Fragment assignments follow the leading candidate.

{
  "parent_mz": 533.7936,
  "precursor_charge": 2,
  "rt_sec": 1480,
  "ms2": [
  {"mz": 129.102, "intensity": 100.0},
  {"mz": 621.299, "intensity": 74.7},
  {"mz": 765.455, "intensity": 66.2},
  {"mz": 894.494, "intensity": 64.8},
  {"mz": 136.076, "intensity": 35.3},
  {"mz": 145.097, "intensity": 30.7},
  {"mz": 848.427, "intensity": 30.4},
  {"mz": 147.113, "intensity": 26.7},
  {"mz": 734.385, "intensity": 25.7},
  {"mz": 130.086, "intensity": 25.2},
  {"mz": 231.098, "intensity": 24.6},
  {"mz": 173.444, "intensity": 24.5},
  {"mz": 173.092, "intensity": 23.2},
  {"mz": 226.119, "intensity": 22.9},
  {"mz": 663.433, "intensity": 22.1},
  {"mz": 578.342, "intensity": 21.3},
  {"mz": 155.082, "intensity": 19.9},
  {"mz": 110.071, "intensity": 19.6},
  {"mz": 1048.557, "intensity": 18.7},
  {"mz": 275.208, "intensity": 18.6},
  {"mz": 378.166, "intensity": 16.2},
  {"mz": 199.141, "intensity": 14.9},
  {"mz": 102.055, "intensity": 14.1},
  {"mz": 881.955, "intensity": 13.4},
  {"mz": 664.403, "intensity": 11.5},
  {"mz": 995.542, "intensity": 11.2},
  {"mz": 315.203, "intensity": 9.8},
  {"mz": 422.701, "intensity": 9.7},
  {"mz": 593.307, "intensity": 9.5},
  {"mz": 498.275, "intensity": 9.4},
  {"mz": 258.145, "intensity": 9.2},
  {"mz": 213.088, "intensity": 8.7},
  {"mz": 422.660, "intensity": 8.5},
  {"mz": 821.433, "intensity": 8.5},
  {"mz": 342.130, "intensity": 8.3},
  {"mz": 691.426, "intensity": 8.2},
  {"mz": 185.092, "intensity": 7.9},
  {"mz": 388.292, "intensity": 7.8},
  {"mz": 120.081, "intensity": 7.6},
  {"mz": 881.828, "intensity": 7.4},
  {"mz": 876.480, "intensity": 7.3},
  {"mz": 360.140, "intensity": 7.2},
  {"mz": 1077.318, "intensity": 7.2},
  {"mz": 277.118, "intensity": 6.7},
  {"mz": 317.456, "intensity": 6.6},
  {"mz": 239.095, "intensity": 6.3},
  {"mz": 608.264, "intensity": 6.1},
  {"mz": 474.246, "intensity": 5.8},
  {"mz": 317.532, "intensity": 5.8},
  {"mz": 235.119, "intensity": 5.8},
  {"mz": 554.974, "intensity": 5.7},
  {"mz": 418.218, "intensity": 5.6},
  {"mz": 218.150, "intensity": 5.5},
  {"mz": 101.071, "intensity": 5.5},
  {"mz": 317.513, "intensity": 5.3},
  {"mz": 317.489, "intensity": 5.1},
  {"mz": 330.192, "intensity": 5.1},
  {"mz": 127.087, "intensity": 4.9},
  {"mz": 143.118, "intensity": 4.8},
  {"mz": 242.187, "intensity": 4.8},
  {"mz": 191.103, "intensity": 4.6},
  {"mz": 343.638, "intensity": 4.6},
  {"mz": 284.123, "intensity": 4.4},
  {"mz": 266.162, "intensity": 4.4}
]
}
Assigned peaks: immonium E at 102.06; immonium F at 120.08; y1-H2O at 129.10; y1-NH3 at 130.09; a2 at 145.10; y1 at 147.11; b2-H2O at 155.08; b2 at 173.09; y2 at 275.21; b3-H2O at 284.12; internal ETE-H2O at 342.13; internal ETE at 360.14; internal TEF at 378.17; y3 at 388.29; y8^2 at 498.28; y5 at 664.40; y6 at 765.46; y7-H2O at 876.48; y7 at 894.49; y8 at 995.54
Matches: {"ATETEFIKK": "99%"}
PTMs: none; Monoisotopic mass: 1065.5706 Da; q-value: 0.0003; Species: Homo sapiens; Measured neutral mass: 1065.573 Da; Order taken from the database: E5-F6

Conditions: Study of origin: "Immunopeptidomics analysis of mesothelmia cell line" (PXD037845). Organism: Homo sapiens. No digest: the peptides were measured without adding a protease. Analysis was carried out on Orbitrap Fusion.